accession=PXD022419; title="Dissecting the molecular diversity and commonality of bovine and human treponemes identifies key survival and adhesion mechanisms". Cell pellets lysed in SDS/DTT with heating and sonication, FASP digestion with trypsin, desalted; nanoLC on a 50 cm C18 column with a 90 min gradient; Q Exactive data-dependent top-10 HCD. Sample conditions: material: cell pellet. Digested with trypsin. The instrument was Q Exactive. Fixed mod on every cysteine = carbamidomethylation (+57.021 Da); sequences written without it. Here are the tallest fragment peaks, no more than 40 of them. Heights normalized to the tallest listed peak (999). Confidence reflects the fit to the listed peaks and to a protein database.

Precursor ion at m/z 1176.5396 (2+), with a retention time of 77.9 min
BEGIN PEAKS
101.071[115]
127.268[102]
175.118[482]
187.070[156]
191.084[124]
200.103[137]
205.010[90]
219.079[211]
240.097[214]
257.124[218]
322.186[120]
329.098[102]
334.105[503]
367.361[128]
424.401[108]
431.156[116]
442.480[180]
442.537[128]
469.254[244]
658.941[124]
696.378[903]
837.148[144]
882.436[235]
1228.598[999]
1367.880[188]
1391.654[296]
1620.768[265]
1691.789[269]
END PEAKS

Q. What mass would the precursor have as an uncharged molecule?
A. That works out to 2351.065 Da: (m/z − 1.00728) × 2.

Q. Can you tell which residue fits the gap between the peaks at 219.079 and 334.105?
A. For a gap of 115.026, the match is aspartate (D), with residue mass 115.027.

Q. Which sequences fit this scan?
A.
1. SMDAQQATQYAQFADNIFFR, probability 99%

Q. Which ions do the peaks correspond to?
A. 101.071 (imm(Q)); 175.118 (y1+); 187.070 (int. DA); 191.084 (a2+); 200.103 (int. AQ); 219.079 (b2+); 257.124 (int. QQ); 322.186 (y2+); 334.105 (b3+); 469.254 (y3+); 696.378 (y5+); 882.436 (y7+); 1228.598 (y10+); 1391.654 (y11+); 1620.768 (y13+); 1691.789 (y14+)

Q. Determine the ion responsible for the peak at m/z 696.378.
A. At m/z 696.378: y5+, corresponding to the last 5 residues (NIFFR), charge 1+.

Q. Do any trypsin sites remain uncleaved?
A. There are none.

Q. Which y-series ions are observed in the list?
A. y1, y2, y3, y5, y7, y10, y11, y13 and y14.

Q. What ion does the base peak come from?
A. The signal at m/z 1228.598 is annotated y10+: the last 10 residues (AQFADNIFFR), charge 1+.